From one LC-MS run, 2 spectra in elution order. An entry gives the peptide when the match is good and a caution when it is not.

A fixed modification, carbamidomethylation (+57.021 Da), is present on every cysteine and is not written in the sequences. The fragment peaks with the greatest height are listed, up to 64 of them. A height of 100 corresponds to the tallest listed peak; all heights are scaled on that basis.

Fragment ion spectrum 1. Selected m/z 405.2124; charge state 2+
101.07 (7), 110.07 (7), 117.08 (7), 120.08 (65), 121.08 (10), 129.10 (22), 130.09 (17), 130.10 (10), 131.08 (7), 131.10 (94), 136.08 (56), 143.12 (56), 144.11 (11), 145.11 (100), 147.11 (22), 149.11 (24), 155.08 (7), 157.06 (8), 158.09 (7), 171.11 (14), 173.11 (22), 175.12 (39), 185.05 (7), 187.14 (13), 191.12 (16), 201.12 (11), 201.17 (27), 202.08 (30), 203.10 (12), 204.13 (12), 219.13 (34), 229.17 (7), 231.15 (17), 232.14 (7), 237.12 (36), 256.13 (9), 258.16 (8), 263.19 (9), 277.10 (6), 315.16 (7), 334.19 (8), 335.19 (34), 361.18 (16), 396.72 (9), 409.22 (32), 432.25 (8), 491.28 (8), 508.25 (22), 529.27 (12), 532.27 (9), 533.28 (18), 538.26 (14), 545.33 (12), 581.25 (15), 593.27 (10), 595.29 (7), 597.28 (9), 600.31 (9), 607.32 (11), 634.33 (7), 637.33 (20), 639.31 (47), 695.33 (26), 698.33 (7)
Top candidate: TLSFGER
P(correct): 75%
Other candidates: GITEAYR - 10%
Observed mass: 808.410 Da
What each peak is (top candidate): y1 = 175.12, y3 = 361.18, y4 = 508.25, y5 = 595.29, y1-NH3 = 158.09, a2 = 187.14, immonium F = 120.08

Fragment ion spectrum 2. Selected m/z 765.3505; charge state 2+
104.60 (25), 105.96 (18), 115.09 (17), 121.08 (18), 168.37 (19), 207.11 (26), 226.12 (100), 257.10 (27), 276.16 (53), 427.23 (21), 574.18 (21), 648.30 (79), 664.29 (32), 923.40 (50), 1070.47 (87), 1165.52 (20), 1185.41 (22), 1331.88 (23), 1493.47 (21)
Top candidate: SFPQFGTTGDTDTR
P(correct): 90%
Other candidates: none close
Modifications: none | Protein's organism: Physcomitrium patens | Observed mass: 1528.686 Da
What each peak is: y2 = 276.16, y6 = 664.29, y9 = 923.40, y10 = 1070.47, y12 2+ = 648.30, a2 = 207.11, internal PQ = 226.12

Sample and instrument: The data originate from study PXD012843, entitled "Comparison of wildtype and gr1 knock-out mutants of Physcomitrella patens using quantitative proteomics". Sample source (organism): Physcomitrium patens. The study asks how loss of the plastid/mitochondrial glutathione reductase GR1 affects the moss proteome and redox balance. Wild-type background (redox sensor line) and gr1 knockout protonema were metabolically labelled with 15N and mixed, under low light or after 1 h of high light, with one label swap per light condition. Experimental condition: material: protonema; treatment: high light; time: 1 h; mixed genotypes: wild type background (plastid roGFP2 sensor line) and gr1 knockout. The peptides result from digestion with trypsin. Instrument = Q Exactive; fragmentation = HCD.